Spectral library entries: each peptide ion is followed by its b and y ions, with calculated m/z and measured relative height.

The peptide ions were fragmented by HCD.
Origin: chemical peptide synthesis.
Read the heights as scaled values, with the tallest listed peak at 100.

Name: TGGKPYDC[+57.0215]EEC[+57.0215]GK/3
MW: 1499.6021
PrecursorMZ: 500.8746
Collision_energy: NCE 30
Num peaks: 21
147.113 3 y1+
159.076 15 b2+
204.134 9 y2+
216.098 2 b3+
344.193 2 b4+
360.172 8 b7++
364.165 12 y3+
391.644 7 y6++
440.187 2 b8++
493.208 19 y4+
504.708 2 b9++
579.216 27 y9++
622.250 14 y5+
643.263 6 y10++
671.774 37 y11++
700.284 100 y12++
719.336 8 b7+
782.281 15 y6+
897.308 7 y7+
1008.409 2 b9+
1157.424 24 y9+

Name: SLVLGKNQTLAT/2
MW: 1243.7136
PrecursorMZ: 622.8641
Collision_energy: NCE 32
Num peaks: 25
120.066 18 y1+
191.103 24 y2+
201.123 100 b2+
300.192 68 b3+
304.187 1 y3+
405.234 1 y4+
413.276 9 b4+
420.751 4 b8++
470.297 2 b5+
471.274 14 b9++
473.272 2 y9++
527.816 1 b10++
533.293 1 y5+
563.335 3 b11++
598.392 2 b6+
647.336 1 y6+
712.435 4 b7+
775.431 5 y7+
832.452 36 y8+
840.494 11 b8+
941.541 27 b9+
945.536 31 y9+
1044.605 12 y10+
1054.625 6 b10+
1125.663 1 b11+

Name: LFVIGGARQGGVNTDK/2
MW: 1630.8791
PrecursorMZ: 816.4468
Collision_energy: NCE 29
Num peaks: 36
147.113 18 y1+
261.160 100 b2+
262.140 17 y2+
360.228 60 b3+
363.187 15 y3+
473.312 4 b4+
477.230 16 y4+
530.334 2 b5+
551.784 4 y11++
576.299 2 y5+
578.335 1 b12++
580.294 16 y12++
633.320 4 y6+
635.357 2 b13++
636.836 35 y13++
658.392 1 b7+
685.881 3 b14++
686.371 51 y14++
690.342 5 y7+
743.394 4 b15++
759.905 24 y15++
814.493 8 b8+
818.400 4 y8+
942.552 4 b9+
974.501 6 y9+
999.573 3 b10+
1045.538 2 y10+
1056.595 4 b11+
1102.560 17 y11+
1155.663 15 b12+
1159.581 64 y12+
1269.706 11 b13+
1272.666 38 y13+
1370.754 9 b14+
1371.734 18 y14+
1485.781 19 b15+

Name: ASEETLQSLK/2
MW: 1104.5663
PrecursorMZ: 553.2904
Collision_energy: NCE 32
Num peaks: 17
147.113 35 y1+
159.076 49 b2+
260.197 16 y2+
288.119 9 b3+
345.213 6 y6++
347.229 65 y3+
417.162 7 b4+
474.256 2 y8++
475.287 53 y4+
517.772 4 y9++
518.209 3 b5+
588.372 48 y5+
631.293 2 b6+
689.419 94 y6+
818.462 100 y7+
947.504 57 y8+
1034.536 17 y9+

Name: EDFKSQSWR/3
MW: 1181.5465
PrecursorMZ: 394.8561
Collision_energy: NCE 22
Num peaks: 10
175.119 17 y1+
224.619 10 y3++
245.077 7 b2+
332.164 4 y5++
361.198 47 y2+
396.212 60 y6++
448.230 100 y3+
469.746 68 y7++
576.289 7 y4+
663.321 25 y5+

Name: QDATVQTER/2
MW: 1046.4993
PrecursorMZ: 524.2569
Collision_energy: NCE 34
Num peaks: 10
175.119 27 y1+
244.093 7 b2+
304.162 9 y2+
405.209 22 y3+
515.246 100 b5+
533.268 61 y4+
632.336 45 y5+
733.384 27 y6+
804.421 40 y7+
919.448 8 y8+